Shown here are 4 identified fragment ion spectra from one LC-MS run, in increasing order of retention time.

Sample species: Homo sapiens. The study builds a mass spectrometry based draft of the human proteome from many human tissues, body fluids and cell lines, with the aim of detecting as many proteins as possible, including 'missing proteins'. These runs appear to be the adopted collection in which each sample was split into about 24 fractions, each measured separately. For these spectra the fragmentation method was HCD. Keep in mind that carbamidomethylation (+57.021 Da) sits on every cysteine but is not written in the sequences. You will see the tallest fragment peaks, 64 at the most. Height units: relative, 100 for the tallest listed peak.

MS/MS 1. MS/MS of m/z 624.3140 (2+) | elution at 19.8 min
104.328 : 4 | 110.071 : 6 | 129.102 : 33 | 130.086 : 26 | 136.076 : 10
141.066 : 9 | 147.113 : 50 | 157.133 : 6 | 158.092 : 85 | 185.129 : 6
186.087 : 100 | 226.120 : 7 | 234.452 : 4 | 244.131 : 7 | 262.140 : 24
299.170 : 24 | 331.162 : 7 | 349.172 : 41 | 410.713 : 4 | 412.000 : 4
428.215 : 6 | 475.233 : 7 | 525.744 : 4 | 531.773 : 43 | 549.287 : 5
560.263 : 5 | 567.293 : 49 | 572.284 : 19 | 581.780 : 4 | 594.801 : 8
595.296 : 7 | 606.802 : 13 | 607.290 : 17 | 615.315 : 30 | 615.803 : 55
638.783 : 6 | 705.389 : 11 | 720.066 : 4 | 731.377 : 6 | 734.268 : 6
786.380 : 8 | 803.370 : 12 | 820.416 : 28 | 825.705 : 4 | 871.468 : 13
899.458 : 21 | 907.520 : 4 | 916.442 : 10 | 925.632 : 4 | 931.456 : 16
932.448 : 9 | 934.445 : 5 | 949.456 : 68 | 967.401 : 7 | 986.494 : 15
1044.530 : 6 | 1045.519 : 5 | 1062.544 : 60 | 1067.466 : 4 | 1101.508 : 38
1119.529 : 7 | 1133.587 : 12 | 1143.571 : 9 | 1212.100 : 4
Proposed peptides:
  NALEDRSISDK [99%]
PTMs: none | Formula: C50H86N16O21 | Mass error: -1.5 ppm | Observed mass: 1246.613 Da | Residues whose order the peaks leave open: none
Assignments:
104.328 : 4 (unknown) | 110.071 : 6 (unknown) | 129.102 : 33 (y1-H2O+) | 130.086 : 26 (y1-NH3+) | 136.076 : 10 (unknown)
141.066 : 9 (unknown) | 147.113 : 50 (y1+) | 157.133 : 6 (int. AL-CO) | 158.092 : 85 (a2+) | 185.129 : 6 (int. AL)
186.087 : 100 (b2+) | 226.120 : 7 (unknown) | 234.452 : 4 (unknown) | 244.131 : 7 (y2-H2O+) | 262.140 : 24 (y2+)
299.170 : 24 (b3+) | 331.162 : 7 (y3-H2O+) | 349.172 : 41 (y3+) | 410.713 : 4 (y7++) | 412.000 : 4 (unknown)
428.215 : 6 (b4+) | 475.233 : 7 (y8++) | 525.744 : 4 (unknown) | 531.773 : 43 (y9++) | 549.287 : 5 (y5+)
560.263 : 5 (unknown) | 567.293 : 49 (y10++) | 572.284 : 19 (unknown) | 581.780 : 4 (unknown) | 594.801 : 8 (unknown)
595.296 : 7 (unknown) | 606.802 : 13 (unknown) | 607.290 : 17 (unknown) | 615.315 : 30 (precursor-H2O++) | 615.803 : 55 (precursor-NH3++)
638.783 : 6 (unknown) | 705.389 : 11 (y6+) | 720.066 : 4 (unknown) | 731.377 : 6 (unknown) | 734.268 : 6 (unknown)
786.380 : 8 (b7+) | 803.370 : 12 (unknown) | 820.416 : 28 (y7+) | 825.705 : 4 (unknown) | 871.468 : 13 (a8+)
899.458 : 21 (b8+) | 907.520 : 4 (unknown) | 916.442 : 10 (unknown) | 925.632 : 4 (unknown) | 931.456 : 16 (y8-H2O+)
932.448 : 9 (unknown) | 934.445 : 5 (unknown) | 949.456 : 68 (y8+) | 967.401 : 7 (unknown) | 986.494 : 15 (b9+)
1044.530 : 6 (y9-H2O+) | 1045.519 : 5 (y9-NH3+) | 1062.544 : 60 (y9+) | 1067.466 : 4 (unknown) | 1101.508 : 38 (b10+)
1119.529 : 7 (unknown) | 1133.587 : 12 (y10+) | 1143.571 : 9 (unknown) | 1212.100 : 4 (unknown)

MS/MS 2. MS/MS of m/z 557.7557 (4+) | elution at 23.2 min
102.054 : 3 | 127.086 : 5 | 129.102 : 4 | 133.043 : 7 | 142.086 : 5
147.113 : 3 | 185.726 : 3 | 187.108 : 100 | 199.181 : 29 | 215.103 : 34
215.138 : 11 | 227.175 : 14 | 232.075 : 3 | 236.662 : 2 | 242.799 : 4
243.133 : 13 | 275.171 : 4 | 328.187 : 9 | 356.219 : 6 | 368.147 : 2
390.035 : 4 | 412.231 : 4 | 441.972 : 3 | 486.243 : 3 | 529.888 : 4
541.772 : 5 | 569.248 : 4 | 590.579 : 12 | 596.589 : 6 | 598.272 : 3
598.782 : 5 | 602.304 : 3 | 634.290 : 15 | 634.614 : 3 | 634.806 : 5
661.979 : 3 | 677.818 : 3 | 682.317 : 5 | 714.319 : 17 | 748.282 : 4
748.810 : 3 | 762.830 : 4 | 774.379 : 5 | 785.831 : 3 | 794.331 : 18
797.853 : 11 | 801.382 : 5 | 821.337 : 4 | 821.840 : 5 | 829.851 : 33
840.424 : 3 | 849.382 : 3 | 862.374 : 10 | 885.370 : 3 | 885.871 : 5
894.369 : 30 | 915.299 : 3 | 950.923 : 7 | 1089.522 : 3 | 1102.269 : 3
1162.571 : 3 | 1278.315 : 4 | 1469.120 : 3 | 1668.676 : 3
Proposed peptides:
  DVLLEACCADGHRM[Oxidation]ATHQK [99%]
PTMs: oxidation on M14 | Formula: C89H146N30O31S3 | Mass error: +0.2 ppm | Observed mass: 2226.994 Da | Residues whose order the peaks leave open: D1-V2, C8-A9, D10-T16
Assignments:
102.054 : 3 (immonium E) | 127.086 : 5 (unknown) | 129.102 : 4 (y1-H2O+) | 133.043 : 7 (immonium C(cam)) | 142.086 : 5 (unknown)
147.113 : 3 (y1+) | 185.726 : 3 (unknown) | 187.108 : 100 (a2+) | 199.181 : 29 (int. LL-CO) | 215.103 : 34 (b2+)
215.138 : 11 (int. LE-CO) | 227.175 : 14 (int. LL) | 232.075 : 3 (int. AC) | 236.662 : 2 (unknown) | 242.799 : 4 (unknown)
243.133 : 13 (int. LE) | 275.171 : 4 (y2+) | 328.187 : 9 (b3+) | 356.219 : 6 (int. LLE) | 368.147 : 2 (unknown)
390.035 : 4 (unknown) | 412.231 : 4 (y3+) | 441.972 : 3 (unknown) | 486.243 : 3 (unknown) | 529.888 : 4 (y13+++)
541.772 : 5 (unknown) | 569.248 : 4 (unknown) | 590.579 : 12 (unknown) | 596.589 : 6 (y15+++) | 598.272 : 3 (unknown)
598.782 : 5 (y10++) | 602.304 : 3 (unknown) | 634.290 : 15 (unknown) | 634.614 : 3 (unknown) | 634.806 : 5 (unknown)
661.979 : 3 (unknown) | 677.818 : 3 (unknown) | 682.317 : 5 (y12-CH4SO++) | 714.319 : 17 (y12++) | 748.282 : 4 (unknown)
748.810 : 3 (unknown) | 762.830 : 4 (unknown) | 774.379 : 5 (unknown) | 785.831 : 3 (y13-NH3++) | 794.331 : 18 (y13++)
797.853 : 11 (y14-CH4SO++) | 801.382 : 5 (b7+) | 821.337 : 4 (y14-NH3++) | 821.840 : 5 (y14-NH3++ isotope) | 829.851 : 33 (y14++)
840.424 : 3 (unknown) | 849.382 : 3 (unknown) | 862.374 : 10 (y15-CH4SO++) | 885.370 : 3 (y15-H2O++) | 885.871 : 5 (y15-NH3++)
894.369 : 30 (y15++) | 915.299 : 3 (unknown) | 950.923 : 7 (y16++) | 1089.522 : 3 (unknown) | 1102.269 : 3 (unknown)
1162.571 : 3 (unknown) | 1278.315 : 4 (unknown) | 1469.120 : 3 (unknown) | 1668.676 : 3 (unknown)

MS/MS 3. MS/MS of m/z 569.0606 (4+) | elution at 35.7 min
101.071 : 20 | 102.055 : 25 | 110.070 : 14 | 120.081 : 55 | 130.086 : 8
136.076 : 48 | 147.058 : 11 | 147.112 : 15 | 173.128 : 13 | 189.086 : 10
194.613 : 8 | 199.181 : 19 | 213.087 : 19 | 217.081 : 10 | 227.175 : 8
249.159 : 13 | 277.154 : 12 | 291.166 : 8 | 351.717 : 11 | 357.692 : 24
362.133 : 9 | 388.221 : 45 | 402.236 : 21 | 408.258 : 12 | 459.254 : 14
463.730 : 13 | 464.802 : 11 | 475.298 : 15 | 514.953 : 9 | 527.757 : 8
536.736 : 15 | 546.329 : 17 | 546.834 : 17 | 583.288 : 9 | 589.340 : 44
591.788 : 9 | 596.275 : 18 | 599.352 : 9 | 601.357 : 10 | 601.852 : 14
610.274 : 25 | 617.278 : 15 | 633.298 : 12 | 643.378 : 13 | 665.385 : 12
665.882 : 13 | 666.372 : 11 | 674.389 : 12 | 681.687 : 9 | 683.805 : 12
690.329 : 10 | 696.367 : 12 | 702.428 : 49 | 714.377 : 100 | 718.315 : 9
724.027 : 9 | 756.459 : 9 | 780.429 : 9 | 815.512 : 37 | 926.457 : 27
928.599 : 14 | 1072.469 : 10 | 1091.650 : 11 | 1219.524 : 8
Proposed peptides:
  LLRSEDPDQQYLILNTARK [99%]
PTMs: none | Formula: C99H165N29O32 | Mass error: -1.9 ppm | Observed mass: 2272.213 Da | Residues whose order the peaks leave open: R3-E5, P7-D8, T16-R18
Assignments:
101.071 : 20 (immonium Q) | 102.055 : 25 (immonium E) | 110.070 : 14 (unknown) | 120.081 : 55 (unknown) | 130.086 : 8 (y1-NH3+)
136.076 : 48 (immonium Y) | 147.058 : 11 (unknown) | 147.112 : 15 (y1+) | 173.128 : 13 (unknown) | 189.086 : 10 (int. SE-CO)
194.613 : 8 (unknown) | 199.181 : 19 (a2+) | 213.087 : 19 (int. DP) | 217.081 : 10 (int. SE) | 227.175 : 8 (b2+)
249.159 : 13 (int. YL-CO) | 277.154 : 12 (int. YL) | 291.166 : 8 (unknown) | 351.717 : 11 (y6++) | 357.692 : 24 (b6++)
362.133 : 9 (unknown) | 388.221 : 45 (unknown) | 402.236 : 21 (unknown) | 408.258 : 12 (y7++) | 459.254 : 14 (unknown)
463.730 : 13 (b8++) | 464.802 : 11 (y8++) | 475.298 : 15 (y4+) | 514.953 : 9 (unknown) | 527.757 : 8 (b9++)
536.736 : 15 (unknown) | 546.329 : 17 (y9++) | 546.834 : 17 (y9++ isotope) | 583.288 : 9 (b10-NH3++) | 589.340 : 44 (y5+)
591.788 : 9 (b10++) | 596.275 : 18 (unknown) | 599.352 : 9 (b5+) | 601.357 : 10 (y10-H2O++) | 601.852 : 14 (y10-NH3++)
610.274 : 25 (unknown) | 617.278 : 15 (unknown) | 633.298 : 12 (unknown) | 643.378 : 13 (unknown) | 665.385 : 12 (y11-H2O++)
665.882 : 13 (y11-NH3++) | 666.372 : 11 (unknown) | 674.389 : 12 (y11++) | 681.687 : 9 (unknown) | 683.805 : 12 (unknown)
690.329 : 10 (unknown) | 696.367 : 12 (b6-H2O+) | 702.428 : 49 (y6+) | 714.377 : 100 (b6+) | 718.315 : 9 (unknown)
724.027 : 9 (unknown) | 756.459 : 9 (unknown) | 780.429 : 9 (y13++) | 815.512 : 37 (y7+) | 926.457 : 27 (b8+)
928.599 : 14 (y8+) | 1072.469 : 10 (unknown) | 1091.650 : 11 (y9+) | 1219.524 : 8 (unknown)

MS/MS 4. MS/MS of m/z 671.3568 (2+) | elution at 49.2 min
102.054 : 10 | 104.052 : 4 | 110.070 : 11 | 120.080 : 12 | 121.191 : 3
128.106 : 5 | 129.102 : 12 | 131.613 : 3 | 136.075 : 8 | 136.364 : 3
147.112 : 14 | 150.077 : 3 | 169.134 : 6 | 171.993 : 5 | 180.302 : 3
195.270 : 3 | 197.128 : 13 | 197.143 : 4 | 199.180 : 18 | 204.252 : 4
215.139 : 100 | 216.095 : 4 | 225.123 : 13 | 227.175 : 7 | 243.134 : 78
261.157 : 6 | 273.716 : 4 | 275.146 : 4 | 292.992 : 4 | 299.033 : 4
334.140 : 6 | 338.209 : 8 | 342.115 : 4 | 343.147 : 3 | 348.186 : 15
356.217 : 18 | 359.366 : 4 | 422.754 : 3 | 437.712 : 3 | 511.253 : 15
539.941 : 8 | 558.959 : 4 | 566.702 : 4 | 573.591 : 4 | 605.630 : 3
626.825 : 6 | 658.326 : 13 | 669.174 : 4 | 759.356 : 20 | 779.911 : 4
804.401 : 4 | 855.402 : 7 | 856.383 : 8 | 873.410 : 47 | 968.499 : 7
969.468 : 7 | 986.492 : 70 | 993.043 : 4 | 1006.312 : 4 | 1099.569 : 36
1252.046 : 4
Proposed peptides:
  [Acetyl]-SLIINTFYSNK [99%]
PTMs: acetylation on the N-terminus | Formula: C62H96N14O19 | Mass error: +1.1 ppm | Observed mass: 1340.699 Da | Residues whose order the peaks leave open: S1-L2
Assignments:
102.054 : 10 (a1+) | 104.052 : 4 (unknown) | 110.070 : 11 (unknown) | 120.080 : 12 (immonium F) | 121.191 : 3 (unknown)
128.106 : 5 (unknown) | 129.102 : 12 (y1-H2O+) | 131.613 : 3 (unknown) | 136.075 : 8 (immonium Y) | 136.364 : 3 (unknown)
147.112 : 14 (y1+) | 150.077 : 3 (unknown) | 169.134 : 6 (unknown) | 171.993 : 5 (unknown) | 180.302 : 3 (unknown)
195.270 : 3 (unknown) | 197.128 : 13 (unknown) | 197.143 : 4 (unknown) | 199.180 : 18 (int. LI-CO) | 204.252 : 4 (unknown)
215.139 : 100 (a2+) | 216.095 : 4 (unknown) | 225.123 : 13 (b2-H2O+) | 227.175 : 7 (int. LI) | 243.134 : 78 (b2+)
261.157 : 6 (y2+) | 273.716 : 4 (unknown) | 275.146 : 4 (unknown) | 292.992 : 4 (unknown) | 299.033 : 4 (unknown)
334.140 : 6 (unknown) | 338.209 : 8 (b3-H2O+) | 342.115 : 4 (unknown) | 343.147 : 3 (unknown) | 348.186 : 15 (y3+)
356.217 : 18 (b3+) | 359.366 : 4 (unknown) | 422.754 : 3 (unknown) | 437.712 : 3 (unknown) | 511.253 : 15 (y4+)
539.941 : 8 (unknown) | 558.959 : 4 (unknown) | 566.702 : 4 (unknown) | 573.591 : 4 (unknown) | 605.630 : 3 (unknown)
626.825 : 6 (unknown) | 658.326 : 13 (y5+) | 669.174 : 4 (unknown) | 759.356 : 20 (y6+) | 779.911 : 4 (unknown)
804.401 : 4 (unknown) | 855.402 : 7 (y7-H2O+) | 856.383 : 8 (y7-NH3+) | 873.410 : 47 (y7+) | 968.499 : 7 (y8-H2O+)
969.468 : 7 (y8-NH3+) | 986.492 : 70 (y8+) | 993.043 : 4 (unknown) | 1006.312 : 4 (unknown) | 1099.569 : 36 (y9+)
1252.046 : 4 (unknown)